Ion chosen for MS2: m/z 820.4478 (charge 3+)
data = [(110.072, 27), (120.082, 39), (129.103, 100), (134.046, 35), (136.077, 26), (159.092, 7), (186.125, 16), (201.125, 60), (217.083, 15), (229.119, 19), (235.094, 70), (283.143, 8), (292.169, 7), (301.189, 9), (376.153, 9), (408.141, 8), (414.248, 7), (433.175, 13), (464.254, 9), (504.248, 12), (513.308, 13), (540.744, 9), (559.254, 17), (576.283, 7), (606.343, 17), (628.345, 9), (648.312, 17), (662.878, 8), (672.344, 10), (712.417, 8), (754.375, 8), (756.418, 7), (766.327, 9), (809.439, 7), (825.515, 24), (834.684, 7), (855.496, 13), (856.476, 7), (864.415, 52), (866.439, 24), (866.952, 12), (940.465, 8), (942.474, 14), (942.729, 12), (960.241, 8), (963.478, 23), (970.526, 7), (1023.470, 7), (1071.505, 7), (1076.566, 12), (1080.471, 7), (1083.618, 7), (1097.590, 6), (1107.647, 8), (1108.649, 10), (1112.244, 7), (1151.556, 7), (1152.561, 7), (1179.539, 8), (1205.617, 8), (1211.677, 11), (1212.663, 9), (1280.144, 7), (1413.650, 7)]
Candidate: EVLKELIPAGGFELVGDEVYGPK
Chance of being right: 90%
Next best: none found
Modified residues: none
Chemical formula: C114H179N25O35
Mass error: +8.9 ppm
Intensity explained: 43%
Bonds covered: 9 of 22
Measured neutral mass: 2458.322 Da
Residues the ladder does not order: E1-V2, L3-I7, P8-G11, G16-V19, G21-K23
Peak identities: 129.103 y1-H2O; 201.125 a2; 864.415 y8; 120.082 imm. F; 136.077 imm. Y; 825.515 b7; 963.478 y9; 229.119 b2; 559.254 int(PAGGFE); 1076.566 y10; 1108.649 b11 M+1; 464.254 y4; 301.189 y3; 1205.617 y11; 283.143 int(PAGG); 1107.647 b11

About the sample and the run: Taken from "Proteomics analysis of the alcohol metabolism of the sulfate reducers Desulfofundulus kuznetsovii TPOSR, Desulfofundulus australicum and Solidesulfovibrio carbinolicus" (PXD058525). Sample conditions: material: cells; genotype: wild type; treatment: electron donor: ethanol; dose: 20 mM; medium: sulfate basal medium with cobalt and vitamin B12; time: mid-exponential phase. Proteins were digested with trypsin. Fragmentation: HCD; instrument: Orbitrap Exploris 480.